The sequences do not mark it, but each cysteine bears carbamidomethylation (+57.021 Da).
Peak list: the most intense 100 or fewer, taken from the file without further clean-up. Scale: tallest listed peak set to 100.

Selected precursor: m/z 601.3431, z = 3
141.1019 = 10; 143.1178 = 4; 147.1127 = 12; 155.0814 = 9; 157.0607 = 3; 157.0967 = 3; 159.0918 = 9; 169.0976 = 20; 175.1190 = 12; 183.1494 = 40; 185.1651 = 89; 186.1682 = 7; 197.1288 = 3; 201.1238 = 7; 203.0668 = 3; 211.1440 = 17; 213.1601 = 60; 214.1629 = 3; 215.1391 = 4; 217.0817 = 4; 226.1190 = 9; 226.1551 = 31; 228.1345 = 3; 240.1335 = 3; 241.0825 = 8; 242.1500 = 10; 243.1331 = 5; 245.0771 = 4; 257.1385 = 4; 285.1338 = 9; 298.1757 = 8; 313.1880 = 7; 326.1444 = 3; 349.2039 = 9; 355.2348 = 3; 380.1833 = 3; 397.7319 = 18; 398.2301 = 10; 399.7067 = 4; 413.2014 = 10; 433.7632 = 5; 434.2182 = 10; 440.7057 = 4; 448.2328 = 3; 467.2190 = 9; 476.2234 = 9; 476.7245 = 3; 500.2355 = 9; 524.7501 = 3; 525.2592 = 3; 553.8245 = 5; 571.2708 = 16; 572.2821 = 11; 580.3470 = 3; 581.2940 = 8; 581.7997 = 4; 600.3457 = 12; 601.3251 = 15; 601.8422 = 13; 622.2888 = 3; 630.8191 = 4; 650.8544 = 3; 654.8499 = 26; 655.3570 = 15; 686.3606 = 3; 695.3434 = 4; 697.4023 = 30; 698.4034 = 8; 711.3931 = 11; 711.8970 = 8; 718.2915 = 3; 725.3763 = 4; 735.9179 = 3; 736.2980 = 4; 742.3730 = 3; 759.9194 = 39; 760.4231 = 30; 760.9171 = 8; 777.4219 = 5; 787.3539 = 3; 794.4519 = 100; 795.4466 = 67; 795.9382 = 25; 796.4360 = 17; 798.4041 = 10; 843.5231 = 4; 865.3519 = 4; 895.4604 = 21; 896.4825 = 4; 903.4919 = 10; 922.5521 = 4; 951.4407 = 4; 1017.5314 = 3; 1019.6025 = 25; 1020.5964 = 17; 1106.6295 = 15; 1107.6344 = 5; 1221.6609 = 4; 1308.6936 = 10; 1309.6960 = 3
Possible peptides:
#1 IVAPISDSPKPPPQRVT (almost certain, 99%)
Formula: C81H136N22O24; Monoisotopic mass: 1801.0098 Da; Error: -1.3 ppm; Share of listed intensity explained: 59%; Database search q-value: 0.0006; Protein match: 6-phosphogluconolactonase (PGLS, F6RL46); Taxon: Equus caballus; Neutral mass: 1801.007 Da; Residues the ladder does not order: I1-V2, P12-T17
Fragment annotation: y7 at 794.45, a2 at 185.17, b2 at 213.16, internal PI-CO at 183.15, y14^2 at 759.92, internal PK at 226.16, y14^2+i at 760.42, y6 at 697.40, y12^2 at 654.85, y9 at 1019.60, internal AP at 169.10, y7^2 at 397.73, internal PI at 211.14, y10 at 1106.63, y12^2+i at 655.36, y13^2 at 711.39, y12 at 1308.69, internal PISD at 413.20, internal AP-CO at 141.10, y7^2+i at 398.23, internal PISDS at 500.24, y6^2 at 349.20, internal PQ at 226.12, y13^2+i at 711.90, internal PIS at 298.18, y6+i at 698.40, a2+i at 186.17, y2-H2O at 201.12, internal SPK at 313.19, y10+i at 1107.63, y10^2 at 553.82, y7-NH3 at 777.42, y8 at 922.55, y11 at 1221.66, b2+i at 214.16, y12+i at 1309.70, internal SD at 203.07

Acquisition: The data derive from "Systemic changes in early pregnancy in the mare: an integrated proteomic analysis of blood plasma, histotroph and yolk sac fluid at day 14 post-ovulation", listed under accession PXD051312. The material is from Equus caballus. The protein sample was treated with trypsin for digestion. How were the ions fragmented? By HCD.